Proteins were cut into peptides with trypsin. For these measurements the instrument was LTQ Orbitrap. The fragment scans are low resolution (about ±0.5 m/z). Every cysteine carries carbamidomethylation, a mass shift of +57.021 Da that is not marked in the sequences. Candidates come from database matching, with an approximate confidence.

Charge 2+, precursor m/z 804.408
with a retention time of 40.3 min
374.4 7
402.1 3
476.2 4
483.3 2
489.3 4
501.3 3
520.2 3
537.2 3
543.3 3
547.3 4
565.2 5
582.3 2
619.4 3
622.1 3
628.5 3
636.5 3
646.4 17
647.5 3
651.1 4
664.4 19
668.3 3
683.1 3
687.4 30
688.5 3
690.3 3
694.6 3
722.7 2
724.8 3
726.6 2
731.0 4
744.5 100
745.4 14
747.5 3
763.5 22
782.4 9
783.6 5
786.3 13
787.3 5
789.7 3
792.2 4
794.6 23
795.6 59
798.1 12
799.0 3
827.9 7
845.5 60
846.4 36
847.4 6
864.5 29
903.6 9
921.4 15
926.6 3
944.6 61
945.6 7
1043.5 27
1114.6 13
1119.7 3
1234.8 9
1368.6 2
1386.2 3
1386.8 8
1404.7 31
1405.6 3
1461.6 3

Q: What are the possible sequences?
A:
1. YGSWAVVTGPTDGIGK, 0.98

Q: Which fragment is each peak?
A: 374.4 is y4, 476.2 is b4-H2O, 489.3 is y5, 537.2 is a5, 547.3 is b5-H2O, 565.2 is b5, 636.5 is a6, 646.4 is b6-H2O, 647.5 is b6-H2O isotope, 651.1 is y13++, 664.4 is b6, 687.4 is y7, 688.5 is y7 isotope, 694.6 is y14++, 744.5 is y8, 763.5 is b7, 795.6 is p-H2O++, 845.5 is y9, 846.4 is y9 isotope, 864.5 is b8, 903.6 is b9-H2O, 921.4 is b9, 926.6 is y10-H2O, 944.6 is y10, 945.6 is y10 isotope, 1043.5 is y11, 1114.6 is y12, 1119.7 is b11, 1234.8 is b12, 1386.8 is b14-H2O, 1404.7 is b14, 1405.6 is b14 isotope, 1461.6 is b15

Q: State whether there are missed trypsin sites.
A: No site was missed.